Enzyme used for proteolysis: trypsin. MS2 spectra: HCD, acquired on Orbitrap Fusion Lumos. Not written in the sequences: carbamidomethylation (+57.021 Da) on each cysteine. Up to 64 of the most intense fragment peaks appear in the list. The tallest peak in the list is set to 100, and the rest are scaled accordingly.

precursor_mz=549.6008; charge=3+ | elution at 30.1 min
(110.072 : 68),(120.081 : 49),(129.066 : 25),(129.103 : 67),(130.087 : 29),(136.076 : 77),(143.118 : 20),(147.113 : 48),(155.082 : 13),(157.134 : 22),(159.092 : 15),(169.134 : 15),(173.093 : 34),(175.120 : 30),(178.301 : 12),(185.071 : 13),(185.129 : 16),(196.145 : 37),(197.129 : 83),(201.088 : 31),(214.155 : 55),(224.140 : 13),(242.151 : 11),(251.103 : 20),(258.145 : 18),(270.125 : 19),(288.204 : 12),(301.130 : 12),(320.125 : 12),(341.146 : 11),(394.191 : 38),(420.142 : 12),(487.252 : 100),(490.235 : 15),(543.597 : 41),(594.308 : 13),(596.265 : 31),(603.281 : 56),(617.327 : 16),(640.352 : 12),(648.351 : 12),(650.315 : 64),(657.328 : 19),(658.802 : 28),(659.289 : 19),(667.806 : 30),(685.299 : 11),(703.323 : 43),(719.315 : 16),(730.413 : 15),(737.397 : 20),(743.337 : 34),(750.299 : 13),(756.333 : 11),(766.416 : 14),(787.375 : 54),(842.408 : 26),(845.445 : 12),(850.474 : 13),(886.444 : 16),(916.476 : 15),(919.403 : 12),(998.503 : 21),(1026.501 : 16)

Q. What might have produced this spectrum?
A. QIAEGDFVHYPNEK
Match confidence: firm, 99%

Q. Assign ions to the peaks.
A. y(1) = 147.113, y(4) = 487.252, y(5) = 650.315, y(6) = 787.375, y(6)++ = 394.191, y(7) = 886.444, y(10)++ = 603.281, y(11)++ = 667.806, y(12)++ = 703.323, b(2) = 242.151, y(1)-H2O = 129.103, y(1)-NH3 = 130.087, y(2)-H2O = 258.145, y(11)-H2O++ = 658.802, y(11)-NH3++ = 659.289, b(2)-H2O = 224.140, b(6)-H2O = 596.265, b(7)-H2O = 743.337, b(8)-H2O = 842.408, b(9)-H2O++ = 490.235, a(2) = 214.155, prec-H2O+++ = 543.597, internal-IA-CO = 157.134, internal-AE-CO = 173.093, internal-IA = 185.129, internal-AE = 201.088, internal-HY = 301.130, internal-GDF = 320.125, internal-PNE = 341.146, Imm-H = 110.072, Imm-F = 120.081, Imm-Y = 136.076

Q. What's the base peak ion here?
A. Peak m/z 487.252 -> y(4): the last 4 residues (PNEK), charge 1+.